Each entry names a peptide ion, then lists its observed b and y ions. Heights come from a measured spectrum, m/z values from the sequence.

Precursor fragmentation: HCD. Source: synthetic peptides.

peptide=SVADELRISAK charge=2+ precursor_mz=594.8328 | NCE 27
147.113 : 26 (y1)
187.108 : 78 (b2)
218.150 : 15 (y2)
258.145 : 14 (b3)
305.182 : 13 (y3)
344.229 : 1 (y6²⁺)
373.172 : 9 (b4)
386.203 : 1 (b7²⁺)
408.751 : 12 (y7²⁺)
418.266 : 7 (y4)
442.745 : 1 (b8²⁺)
466.264 : 11 (y8²⁺)
486.261 : 2 (b9²⁺)
501.783 : 100 (y9²⁺)
502.214 : 3 (b5)
521.780 : 1 (b10²⁺)
551.317 : 18 (y10²⁺)
574.367 : 12 (y5)
615.298 : 1 (b6)
687.451 : 17 (y6)
771.400 : 7 (b7)
816.494 : 16 (y7)
884.484 : 7 (b8)
931.521 : 26 (y8)
971.516 : 12 (b9)
1002.558 : 79 (y9)
1042.553 : 22 (b10)
1101.626 : 1 (y10)

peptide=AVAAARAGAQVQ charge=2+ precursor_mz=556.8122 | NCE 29
147.076 : 100 (y1)
171.113 : 58 (b2)
242.150 : 26 (b3)
246.145 : 52 (y2)
313.187 : 9 (b4)
370.214 : 2 (b9²⁺)
374.203 : 4 (y3)
384.224 : 2 (b5)
434.243 : 16 (b10²⁺)
436.241 : 1 (y9²⁺)
445.241 : 2 (y4)
471.759 : 3 (y10²⁺)
483.778 : 4 (b11²⁺)
502.262 : 2 (y5)
521.294 : 1 (y11²⁺)
540.325 : 12 (b6)
573.299 : 2 (y6)
611.362 : 5 (b7)
668.384 : 8 (b8)
729.400 : 12 (y7)
739.421 : 18 (b9)
800.437 : 25 (y8)
867.480 : 92 (b10)
871.474 : 27 (y9)
942.512 : 76 (y10)
966.548 : 67 (b11)

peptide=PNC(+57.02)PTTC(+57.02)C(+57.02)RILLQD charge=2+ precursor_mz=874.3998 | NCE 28
212.103 : 69 (b2)
262.103 : 14 (y2)
372.134 : 55 (b3)
630.768 : 11 (b10²⁺)
687.310 : 16 (b11²⁺)
688.837 : 17 (y11²⁺)
743.852 : 14 (b12²⁺)
917.487 : 10 (y7)
1077.518 : 17 (y8)
1178.566 : 17 (y9)
1376.666 : 100 (y11)
1536.697 : 13 (y12)
1650.740 : 10 (y13)

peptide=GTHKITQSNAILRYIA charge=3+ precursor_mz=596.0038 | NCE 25
159.076 : 4 (b2)
203.139 : 7 (y2)
296.135 : 6 (b3)
366.202 : 8 (y3)
374.739 : 9 (y6²⁺)
383.714 : 9 (b7²⁺)
424.230 : 5 (b4)
427.230 : 9 (b8²⁺)
484.251 : 27 (b9²⁺)
519.770 : 69 (b10²⁺)
522.303 : 19 (y4)
537.314 : 9 (b5)
574.825 : 2 (y10²⁺)
576.312 : 31 (b11²⁺)
632.854 : 4 (b12²⁺)
635.388 : 100 (y5)
638.362 : 5 (b6)
710.905 : 13 (b13²⁺)
745.938 : 9 (y13²⁺)
748.472 : 62 (y6)
766.421 : 9 (b7)
792.436 : 53 (b14²⁺)
814.468 : 10 (y14²⁺)
819.509 : 37 (y7)
848.978 : 14 (b15²⁺)
853.453 : 6 (b8)
933.552 : 13 (y8)
1020.584 : 15 (y9)
1038.533 : 8 (b10)

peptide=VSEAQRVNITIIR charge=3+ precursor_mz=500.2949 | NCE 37
175.119 : 19 (y1)
187.108 : 6 (b2)
288.203 : 4 (y2)
401.287 : 4 (y3)
492.819 : 4 (y8²⁺)
502.335 : 11 (y4)
556.849 : 9 (y9²⁺)
592.367 : 38 (y10²⁺)
615.419 : 5 (y5)
656.888 : 44 (y11²⁺)
671.347 : 2 (b6)
700.404 : 100 (y12²⁺)
729.462 : 9 (y6)
828.530 : 10 (y7)
884.458 : 2 (b8)

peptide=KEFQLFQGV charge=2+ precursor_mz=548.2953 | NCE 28
118.086 : 35 (y1)
175.108 : 92 (y2)
258.145 : 6 (b2)
267.140 : 4 (b4²⁺)
303.166 : 32 (y3)
323.682 : 4 (b5²⁺)
397.216 : 10 (b6²⁺)
405.213 : 13 (b3)
450.235 : 17 (y4)
461.245 : 3 (b7²⁺)
489.756 : 14 (b8²⁺)
533.272 : 27 (b4)
563.319 : 5 (y5)
646.356 : 100 (b5)
691.377 : 2 (y6)
793.424 : 77 (b6)
921.483 : 60 (b7)
978.504 : 30 (b8)

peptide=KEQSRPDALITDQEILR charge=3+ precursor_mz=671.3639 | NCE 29
175.119 : 26 (y1)
258.145 : 6 (b2)
288.203 : 9 (y2)
315.172 : 4 (b5²⁺)
401.287 : 13 (y3)
421.212 : 30 (b7²⁺)
437.735 : 3 (y7²⁺)
456.730 : 16 (b8²⁺)
513.272 : 63 (b9²⁺)
530.330 : 15 (y4)
569.814 : 36 (b10²⁺)
620.338 : 13 (b11²⁺)
629.337 : 7 (b5)
658.388 : 49 (y5)
677.852 : 18 (b12²⁺)
741.881 : 5 (b13²⁺)
773.415 : 45 (y6)
806.402 : 10 (b14²⁺)
813.944 : 18 (y14²⁺)
862.944 : 4 (b15²⁺)
874.463 : 98 (y7)
877.973 : 48 (y15²⁺)
912.453 : 11 (b8)
942.495 : 100 (y16²⁺)
987.547 : 27 (y8)
1025.537 : 22 (b9)
1138.621 : 7 (b10)
1171.668 : 12 (y10)

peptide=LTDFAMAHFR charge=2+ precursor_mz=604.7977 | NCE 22
175.119 : 13 (y1)
215.139 : 37 (b2)
322.187 : 22 (y2)
330.166 : 31 (b3)
331.166 : 2 (y5²⁺)
366.684 : 2 (y6²⁺)
440.218 : 34 (y7²⁺)
459.246 : 32 (y3)
477.234 : 12 (b4)
497.732 : 84 (y8²⁺)
530.283 : 53 (y4)
548.256 : 100 (y9²⁺)
661.324 : 73 (y5)
679.312 : 9 (b6)
732.361 : 75 (y6)
750.349 : 9 (b7)
879.429 : 33 (y7)
887.408 : 12 (b8)
994.456 : 76 (y8)
1034.476 : 8 (b9)
1095.504 : 12 (y9)

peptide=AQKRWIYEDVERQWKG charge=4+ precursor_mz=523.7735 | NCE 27
200.103 : 16 (b2)
204.134 : 50 (y2)
316.180 : 4 (b7³⁺)
337.690 : 7 (y5²⁺)
390.214 : 62 (y3)
392.235 : 14 (b6²⁺)
402.212 : 24 (y6²⁺)
451.746 : 38 (y7²⁺)
518.272 : 19 (y4)
525.607 : 10 (b12³⁺)
538.288 : 12 (b8²⁺)
568.294 : 13 (b13³⁺)
573.781 : 11 (y9²⁺)
588.965 : 13 (y13³⁺)
595.801 : 46 (b9²⁺)
630.320 : 24 (b14³⁺)
631.664 : 100 (y14³⁺)
655.312 : 52 (y10²⁺)
673.018 : 7 (b15³⁺)
674.350 : 17 (y15³⁺)
803.416 : 47 (y6)
851.937 : 18 (b13²⁺)
946.526 : 10 (b7)

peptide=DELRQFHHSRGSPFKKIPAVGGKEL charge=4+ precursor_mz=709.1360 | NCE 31
132.102 : 4 (y1)
385.724 : 36 (y8²⁺)
389.239 : 2 (y3)
446.261 : 2 (y4)
503.282 : 11 (y5)
602.351 : 13 (y6)
608.308 : 17 (b15³⁺)
651.006 : 43 (b16³⁺)
673.388 : 10 (y7)
688.701 : 100 (b17³⁺)
744.731 : 3 (b19³⁺)
770.441 : 68 (y8)
777.754 : 11 (b20³⁺)
796.761 : 5 (b21³⁺)
815.768 : 8 (b22³⁺)
847.911 : 16 (b14²⁺)
858.466 : 8 (b23³⁺)
883.525 : 6 (y9)
911.958 : 44 (b15²⁺)
926.448 : 3 (b7)
976.006 : 25 (b16²⁺)
1032.548 : 12 (b17²⁺)